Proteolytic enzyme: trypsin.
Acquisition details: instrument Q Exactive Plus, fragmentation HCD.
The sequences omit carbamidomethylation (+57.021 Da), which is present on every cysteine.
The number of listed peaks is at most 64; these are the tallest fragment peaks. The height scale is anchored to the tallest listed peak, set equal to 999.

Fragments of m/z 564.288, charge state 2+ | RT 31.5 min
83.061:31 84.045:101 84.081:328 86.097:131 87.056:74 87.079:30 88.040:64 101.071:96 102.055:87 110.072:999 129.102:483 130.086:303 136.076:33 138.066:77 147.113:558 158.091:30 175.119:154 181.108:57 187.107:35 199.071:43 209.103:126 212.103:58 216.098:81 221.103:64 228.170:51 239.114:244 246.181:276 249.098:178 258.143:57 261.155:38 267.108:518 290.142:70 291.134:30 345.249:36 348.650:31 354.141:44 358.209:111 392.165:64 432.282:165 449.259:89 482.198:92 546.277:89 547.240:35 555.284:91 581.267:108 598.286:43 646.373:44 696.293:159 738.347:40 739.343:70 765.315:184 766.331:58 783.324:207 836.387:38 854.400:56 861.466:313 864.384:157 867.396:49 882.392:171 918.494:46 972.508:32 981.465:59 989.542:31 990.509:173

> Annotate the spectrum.
84.045 -> immonium E-H2O, 84.081 -> immonium K-NH3, 88.040 -> immonium D, 101.071 -> immonium Q, 102.055 -> immonium E, 110.072 -> immonium H, 129.102 -> y_1-H2O, 130.086 -> y_1-NH3, 147.113 -> y_1, 187.107 -> int(SV), 216.098 -> int(SQ), 228.170 -> y_2-H2O, 239.114 -> a_2, 246.181 -> y_2, 249.098 -> b_2-H2O, 267.108 -> b_2, 291.134 -> b_5^2, 345.249 -> y_3, 348.650 -> b_6^2, 354.141 -> b_3, 392.165 -> b_7^2, 432.282 -> y_4, 482.198 -> b_4, 555.284 -> prec-H2O^2, 581.267 -> b_5, 646.373 -> y_6, 696.293 -> b_6, 765.315 -> b_7-H2O, 783.324 -> b_7, 854.400 -> a_8, 861.466 -> y_8, 864.384 -> b_8-H2O, 882.392 -> b_8, 981.465 -> b_9, 990.509 -> y_9

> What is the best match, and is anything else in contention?
HESQVDSVVK - 99%

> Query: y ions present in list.
y1, y2, y3, y4, y6, y8 and y9.

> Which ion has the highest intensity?
For m/z 110.072, the assignment is immonium H: the immonium ion of histidine.

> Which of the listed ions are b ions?
b2, b3, b4, b5, b6, b7, b8 and b9.

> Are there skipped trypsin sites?
Missed cleavages: none.